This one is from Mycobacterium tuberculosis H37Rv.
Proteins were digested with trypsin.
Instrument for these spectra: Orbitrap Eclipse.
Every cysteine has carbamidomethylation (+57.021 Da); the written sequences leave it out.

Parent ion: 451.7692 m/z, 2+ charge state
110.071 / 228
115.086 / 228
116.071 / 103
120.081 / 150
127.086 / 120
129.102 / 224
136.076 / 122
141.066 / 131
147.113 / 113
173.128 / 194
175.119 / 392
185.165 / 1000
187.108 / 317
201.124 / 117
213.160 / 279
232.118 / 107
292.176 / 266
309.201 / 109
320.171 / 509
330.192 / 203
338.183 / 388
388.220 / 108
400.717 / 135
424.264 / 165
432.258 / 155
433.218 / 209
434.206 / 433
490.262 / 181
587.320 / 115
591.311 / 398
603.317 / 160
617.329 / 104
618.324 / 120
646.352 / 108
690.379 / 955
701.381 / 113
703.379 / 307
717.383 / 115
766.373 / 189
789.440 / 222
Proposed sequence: LVVTNGTAK
Reliability: confident
Mods: none; Monoisotopic mass: 901.5233 Da; Precursor mass error: +0.6 ppm; Intensity explained: 36%; Backbone bonds with an ion: 5 of 8; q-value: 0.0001; Protein match: Possible penicillin-binding lipoprotein (Rv2864c, O33346); Measured neutral mass: 901.524 Da; Residues whose order the peaks leave open: N5-A8
What each peak is: {"185.165": "a2", "690.379": "y7", "591.311": "y6", "213.160": "b2", "129.102": "y1-H2O", "789.440": "y8", "490.262": "y5", "201.124": "y2-NH3", "147.113": "y1"}